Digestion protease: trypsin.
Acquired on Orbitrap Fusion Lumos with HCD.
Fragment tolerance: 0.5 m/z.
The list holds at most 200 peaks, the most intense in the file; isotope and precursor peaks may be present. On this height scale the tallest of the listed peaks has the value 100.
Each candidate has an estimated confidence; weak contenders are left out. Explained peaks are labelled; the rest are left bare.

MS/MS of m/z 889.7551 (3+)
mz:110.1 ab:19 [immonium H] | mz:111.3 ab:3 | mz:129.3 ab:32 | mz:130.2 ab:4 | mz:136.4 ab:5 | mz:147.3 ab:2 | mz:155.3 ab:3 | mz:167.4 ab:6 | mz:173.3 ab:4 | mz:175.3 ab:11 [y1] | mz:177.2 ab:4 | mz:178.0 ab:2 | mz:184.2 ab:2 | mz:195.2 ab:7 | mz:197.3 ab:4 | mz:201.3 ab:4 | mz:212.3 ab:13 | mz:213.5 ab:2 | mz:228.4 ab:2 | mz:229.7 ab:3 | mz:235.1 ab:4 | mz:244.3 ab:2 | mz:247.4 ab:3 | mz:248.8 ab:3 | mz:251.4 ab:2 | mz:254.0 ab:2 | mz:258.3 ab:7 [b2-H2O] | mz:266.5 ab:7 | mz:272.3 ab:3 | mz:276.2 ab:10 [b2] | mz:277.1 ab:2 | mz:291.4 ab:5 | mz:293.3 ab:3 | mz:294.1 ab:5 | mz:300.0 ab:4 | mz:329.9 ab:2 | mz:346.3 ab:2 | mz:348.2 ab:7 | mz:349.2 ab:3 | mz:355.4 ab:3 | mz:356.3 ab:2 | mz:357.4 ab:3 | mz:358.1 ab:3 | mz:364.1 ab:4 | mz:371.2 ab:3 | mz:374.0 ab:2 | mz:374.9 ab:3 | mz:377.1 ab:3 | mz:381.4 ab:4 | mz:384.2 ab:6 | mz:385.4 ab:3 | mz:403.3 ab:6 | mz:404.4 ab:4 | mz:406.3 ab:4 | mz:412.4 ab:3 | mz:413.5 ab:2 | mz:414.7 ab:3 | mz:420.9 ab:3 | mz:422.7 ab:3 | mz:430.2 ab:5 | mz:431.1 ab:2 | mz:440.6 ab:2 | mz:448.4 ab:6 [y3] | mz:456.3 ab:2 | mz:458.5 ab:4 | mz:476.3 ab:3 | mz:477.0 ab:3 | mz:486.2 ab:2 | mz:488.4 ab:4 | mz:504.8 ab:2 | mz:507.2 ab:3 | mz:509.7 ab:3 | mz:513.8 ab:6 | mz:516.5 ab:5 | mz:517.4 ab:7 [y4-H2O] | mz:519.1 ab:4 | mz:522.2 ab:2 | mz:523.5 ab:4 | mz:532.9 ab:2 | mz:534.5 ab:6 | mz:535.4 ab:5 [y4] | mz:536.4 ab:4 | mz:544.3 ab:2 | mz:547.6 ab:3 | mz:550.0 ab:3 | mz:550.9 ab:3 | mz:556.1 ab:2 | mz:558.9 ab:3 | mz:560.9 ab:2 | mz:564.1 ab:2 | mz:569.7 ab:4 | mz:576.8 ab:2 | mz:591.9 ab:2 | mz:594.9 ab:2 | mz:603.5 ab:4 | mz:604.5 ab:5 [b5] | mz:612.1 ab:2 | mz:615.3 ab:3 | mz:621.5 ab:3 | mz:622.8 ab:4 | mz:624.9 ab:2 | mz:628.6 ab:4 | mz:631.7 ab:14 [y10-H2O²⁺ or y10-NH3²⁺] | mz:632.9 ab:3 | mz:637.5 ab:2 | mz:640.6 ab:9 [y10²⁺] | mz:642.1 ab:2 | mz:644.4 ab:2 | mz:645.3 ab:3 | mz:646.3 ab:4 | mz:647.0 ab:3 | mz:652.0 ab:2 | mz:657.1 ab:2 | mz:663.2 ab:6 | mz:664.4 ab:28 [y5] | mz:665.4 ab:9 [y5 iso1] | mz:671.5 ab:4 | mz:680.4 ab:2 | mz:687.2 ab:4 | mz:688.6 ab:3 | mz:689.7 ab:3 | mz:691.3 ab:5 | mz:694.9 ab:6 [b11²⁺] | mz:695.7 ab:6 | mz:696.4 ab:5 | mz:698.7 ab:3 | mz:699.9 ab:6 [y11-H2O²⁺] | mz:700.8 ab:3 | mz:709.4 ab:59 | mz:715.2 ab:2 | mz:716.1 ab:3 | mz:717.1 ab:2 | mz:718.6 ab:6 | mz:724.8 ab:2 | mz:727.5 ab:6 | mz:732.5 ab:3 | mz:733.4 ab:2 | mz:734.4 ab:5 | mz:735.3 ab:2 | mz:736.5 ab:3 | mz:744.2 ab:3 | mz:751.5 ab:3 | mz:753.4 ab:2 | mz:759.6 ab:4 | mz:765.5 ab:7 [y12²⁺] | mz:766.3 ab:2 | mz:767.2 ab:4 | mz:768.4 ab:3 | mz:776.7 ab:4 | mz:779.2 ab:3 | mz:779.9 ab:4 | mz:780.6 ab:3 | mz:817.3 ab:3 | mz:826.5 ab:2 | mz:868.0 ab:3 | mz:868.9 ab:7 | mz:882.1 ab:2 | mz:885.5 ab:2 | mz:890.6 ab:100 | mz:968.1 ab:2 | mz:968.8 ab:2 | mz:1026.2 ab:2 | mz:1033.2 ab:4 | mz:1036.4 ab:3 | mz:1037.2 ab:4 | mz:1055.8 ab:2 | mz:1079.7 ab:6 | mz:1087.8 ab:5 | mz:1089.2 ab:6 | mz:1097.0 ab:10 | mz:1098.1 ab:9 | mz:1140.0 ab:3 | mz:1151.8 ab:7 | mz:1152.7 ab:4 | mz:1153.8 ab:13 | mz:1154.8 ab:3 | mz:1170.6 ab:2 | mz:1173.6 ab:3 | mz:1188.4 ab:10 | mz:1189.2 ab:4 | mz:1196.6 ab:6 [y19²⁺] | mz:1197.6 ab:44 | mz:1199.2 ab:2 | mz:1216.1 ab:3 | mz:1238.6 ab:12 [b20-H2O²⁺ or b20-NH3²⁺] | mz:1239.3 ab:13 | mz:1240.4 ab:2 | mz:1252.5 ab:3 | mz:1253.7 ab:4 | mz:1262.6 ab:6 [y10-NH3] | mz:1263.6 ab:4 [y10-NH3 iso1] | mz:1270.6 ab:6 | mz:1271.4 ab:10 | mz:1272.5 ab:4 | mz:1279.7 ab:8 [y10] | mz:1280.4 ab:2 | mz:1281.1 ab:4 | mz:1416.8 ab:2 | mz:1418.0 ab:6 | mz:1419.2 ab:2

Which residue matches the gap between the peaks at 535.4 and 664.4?
With a residue mass of 129.0, glutamate (E) matches the gap of 129.0.

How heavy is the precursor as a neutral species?
The value is 2666.243 Da, the product of (m/z − 1.00728) and 3.

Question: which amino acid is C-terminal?
The residue is arginine (R).

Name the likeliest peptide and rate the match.
1. KM(ox)SIQEYELIHQDKEDESC(cam)LR [99%]

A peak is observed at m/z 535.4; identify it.
The ion y4 gives the peak at m/z 535.4; it corresponds to the last 4 residues (SCLR), charge 1+.

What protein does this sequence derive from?
Phosducin (Pdc, Q9QW08), residues 69 to 89.